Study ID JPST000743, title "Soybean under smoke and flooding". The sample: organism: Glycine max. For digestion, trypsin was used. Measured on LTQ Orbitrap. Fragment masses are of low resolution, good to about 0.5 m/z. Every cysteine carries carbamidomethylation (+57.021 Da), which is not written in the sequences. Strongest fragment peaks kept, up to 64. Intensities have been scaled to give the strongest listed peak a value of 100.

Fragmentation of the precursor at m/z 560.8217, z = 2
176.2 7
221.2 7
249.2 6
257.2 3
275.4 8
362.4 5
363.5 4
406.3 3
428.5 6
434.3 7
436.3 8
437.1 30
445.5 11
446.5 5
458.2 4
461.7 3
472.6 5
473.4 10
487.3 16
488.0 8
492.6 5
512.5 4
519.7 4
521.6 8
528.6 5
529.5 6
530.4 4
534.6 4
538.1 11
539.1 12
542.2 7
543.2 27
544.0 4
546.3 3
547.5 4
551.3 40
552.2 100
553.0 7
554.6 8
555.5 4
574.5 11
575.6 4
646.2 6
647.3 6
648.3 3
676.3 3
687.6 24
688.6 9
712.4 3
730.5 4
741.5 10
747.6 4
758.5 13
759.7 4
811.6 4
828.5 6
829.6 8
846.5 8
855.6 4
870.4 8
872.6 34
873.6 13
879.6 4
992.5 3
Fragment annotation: y2 at 275.4, y4 at 445.5, y5 at 574.5, y6 at 687.6, y7 at 758.5, y8 at 872.6, y8++ at 437.1, y9++ at 487.3, b2 at 249.2, b4 at 434.3, b5 at 547.5, b6 at 676.3, b7 at 747.6, b8 at 846.5, y2-H2O at 257.2, y7-NH3 at 741.5, y8-NH3 at 855.6, b7-NH3 at 730.5, b8-H2O at 828.5, b8-NH3 at 829.6, a2 at 221.2, a4 at 406.3, prec-H2O++ at 552.2, y5 iso1 at 575.6, y6 iso1 at 688.6, y7 iso1 at 759.7, y8 iso1 at 873.6
Top candidate: FTNALEAVKK (99%)
Modified residues: none | Formula: C51H85N13O15 | Mass error: +0.0 ppm | Bonds covered: 8 of 9 | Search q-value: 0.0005 | Measured neutral mass: 1119.629 Da